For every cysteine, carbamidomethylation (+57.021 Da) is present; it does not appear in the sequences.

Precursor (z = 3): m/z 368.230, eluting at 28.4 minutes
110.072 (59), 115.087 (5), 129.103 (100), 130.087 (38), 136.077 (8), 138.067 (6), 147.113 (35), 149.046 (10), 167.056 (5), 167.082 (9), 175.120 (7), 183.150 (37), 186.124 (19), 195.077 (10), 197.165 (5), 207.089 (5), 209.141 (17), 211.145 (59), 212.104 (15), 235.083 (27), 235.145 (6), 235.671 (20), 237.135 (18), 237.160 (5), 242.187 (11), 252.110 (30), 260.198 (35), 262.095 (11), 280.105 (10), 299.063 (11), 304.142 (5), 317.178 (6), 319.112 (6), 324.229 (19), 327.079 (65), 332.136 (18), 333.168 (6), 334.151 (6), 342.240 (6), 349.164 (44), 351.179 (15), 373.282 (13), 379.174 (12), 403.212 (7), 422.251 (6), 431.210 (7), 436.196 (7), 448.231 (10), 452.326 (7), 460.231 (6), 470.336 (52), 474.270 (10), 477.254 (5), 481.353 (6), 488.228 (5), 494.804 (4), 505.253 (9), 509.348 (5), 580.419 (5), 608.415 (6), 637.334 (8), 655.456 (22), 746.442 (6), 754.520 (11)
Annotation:
110.072	Imm-H
129.103	y(1)-H2O
130.087	y(1)-NH3
147.113	y(1)
195.077	b(2)-NH3
212.104	b(2)
235.671	y(4)^2+
242.187	y(2)-H2O
260.198	y(2)
317.178	b(6)^2+
324.229	internal PLL
332.136	b(3)-NH3
349.164	b(3)
351.179	internal NHV
373.282	y(3)
422.251	b(8)^2+
431.210	b(4)-NH3
448.231	b(4)
452.326	y(4)-H2O
470.336	y(4)
488.228	b(5)-NH3
494.804	y(9)-NH3^2+
505.253	b(5)
655.456	y(6)
754.520	y(7)
Sequences that fit:
1) PNHVGKPLLK, 99%
PTMs: none
Molecular formula: C51H87N15O12
Calculated monoisotopic mass: 1101.6659 Da
Matched intensity: 54%
Stretches of unproven order: P1-N2

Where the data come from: The biological material was derived from Homo sapiens. Fragmentation was carried out by HCD.